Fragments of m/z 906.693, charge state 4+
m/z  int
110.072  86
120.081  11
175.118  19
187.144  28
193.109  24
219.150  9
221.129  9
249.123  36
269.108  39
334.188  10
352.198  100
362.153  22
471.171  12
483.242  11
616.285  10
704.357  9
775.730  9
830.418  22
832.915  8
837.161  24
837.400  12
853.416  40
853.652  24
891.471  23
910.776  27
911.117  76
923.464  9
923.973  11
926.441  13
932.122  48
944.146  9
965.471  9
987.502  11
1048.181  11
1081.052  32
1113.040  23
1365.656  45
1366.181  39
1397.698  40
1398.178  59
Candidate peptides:
- TIHMTFVPDEEVGGHQGM(ox)ELFVQRPEFHALR, probability 0.90
Modifications: oxidation on M18; Molecular formula: C161H243N45O47S2; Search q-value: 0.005; Protein match: Aminoacylase-1 (ACY1, Q03154); Position in protein: 138-168; Species: Homo sapiens; Neutral mass: 3622.743 Da; Residues the ladder does not order: T1-H3, T5-V7, P8-V12, G17-L30
Explained peaks: {"352.198": "b3", "110.072": "H immonium", "932.122": "y24^3+", "1397.698": "y24^2+", "269.108": "int HM", "249.123": "int TF", "1081.052": "y19-CH4SO^2+", "187.144": "a2", "891.471": "y15-CH4SO^2+", "1113.040": "y19^2+", "830.418": "b7", "175.118": "y1", "471.171": "int PDEE", "120.081": "F immonium", "923.973": "y15^2+ 13C", "987.502": "y16^2+", "483.242": "b4", "334.188": "b3-H2O", "221.129": "int TF-CO", "923.464": "y15^2+", "704.357": "y17^3+"}

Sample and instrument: Material from Homo sapiens was analysed. For digestion, trypsin was used. Spectra were acquired on Q Exactive HF.